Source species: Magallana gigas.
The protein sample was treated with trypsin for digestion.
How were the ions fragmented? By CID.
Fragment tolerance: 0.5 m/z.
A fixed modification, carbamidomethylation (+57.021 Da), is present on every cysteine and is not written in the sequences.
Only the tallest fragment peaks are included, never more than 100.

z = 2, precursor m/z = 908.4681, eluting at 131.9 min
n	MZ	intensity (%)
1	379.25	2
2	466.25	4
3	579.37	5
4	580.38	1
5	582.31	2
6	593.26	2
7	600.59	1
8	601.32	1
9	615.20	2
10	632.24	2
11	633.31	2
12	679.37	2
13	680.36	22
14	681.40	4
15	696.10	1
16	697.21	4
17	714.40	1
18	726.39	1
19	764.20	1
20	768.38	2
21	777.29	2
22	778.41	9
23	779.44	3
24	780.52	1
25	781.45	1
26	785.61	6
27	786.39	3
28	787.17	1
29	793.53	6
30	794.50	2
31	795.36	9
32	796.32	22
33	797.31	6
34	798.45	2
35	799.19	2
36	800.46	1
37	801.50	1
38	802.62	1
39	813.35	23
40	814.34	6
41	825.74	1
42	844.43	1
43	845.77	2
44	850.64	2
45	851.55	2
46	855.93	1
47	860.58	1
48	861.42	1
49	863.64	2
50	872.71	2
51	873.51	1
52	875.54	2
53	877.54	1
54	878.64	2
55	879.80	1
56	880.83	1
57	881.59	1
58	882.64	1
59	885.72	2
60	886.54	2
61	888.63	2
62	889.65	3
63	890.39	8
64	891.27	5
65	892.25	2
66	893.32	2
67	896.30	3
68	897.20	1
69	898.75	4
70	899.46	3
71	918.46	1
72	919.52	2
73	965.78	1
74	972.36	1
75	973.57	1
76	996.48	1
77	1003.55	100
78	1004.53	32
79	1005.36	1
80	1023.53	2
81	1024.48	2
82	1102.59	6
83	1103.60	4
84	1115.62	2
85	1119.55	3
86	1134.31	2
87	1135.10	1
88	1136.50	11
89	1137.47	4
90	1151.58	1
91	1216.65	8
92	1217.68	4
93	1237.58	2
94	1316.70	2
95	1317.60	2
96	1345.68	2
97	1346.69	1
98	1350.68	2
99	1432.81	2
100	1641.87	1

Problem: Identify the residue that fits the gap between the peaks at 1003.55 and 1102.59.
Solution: Taking the difference yields 99.04, in agreement with valine (V), residue mass 99.07.

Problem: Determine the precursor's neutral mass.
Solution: 1814.922 Da, obtained as 2 × (m/z − 1.00728).

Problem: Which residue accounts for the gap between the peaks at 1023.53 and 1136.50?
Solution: Peak-to-peak difference 112.97; matches leucine or isoleucine (L/I), residue mass 113.08.

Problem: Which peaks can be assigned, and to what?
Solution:
ion	m/z
y4	466.25
y5	579.37
y5 isotope	580.38
b5-H2O	582.31
y6	680.36
y6 isotope	681.40
b6-NH3	697.21
y7	793.53
y7 isotope	794.50
b7-H2O	795.36
b7-NH3	796.32
b7-NH3 isotope	797.31
b7	813.35
b7 isotope	814.34
y8-NH3	889.65
b8-NH3	893.32
parent-H2O^2+	899.46
y9	1003.55
y9 isotope	1004.53
b9	1023.53
b9 isotope	1024.48
y10	1102.59
y10 isotope	1103.60
b10-NH3	1119.55
b10	1136.50
b10 isotope	1137.47
y11	1216.65
y11 isotope	1217.68
y13	1432.81

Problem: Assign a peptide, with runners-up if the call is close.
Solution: GYYSENVPLITLSGFR
Conf.: 99%
Competing matches: -

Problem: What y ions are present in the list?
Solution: y4, y5, y6, y7, y9, y10, y11 and y13.

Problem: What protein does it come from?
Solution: C1q domain-containing protein (A0A8W8J7H6), residues 366 to 381 (other genes whose proteins hold it: 1).

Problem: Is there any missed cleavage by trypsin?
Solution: There are none.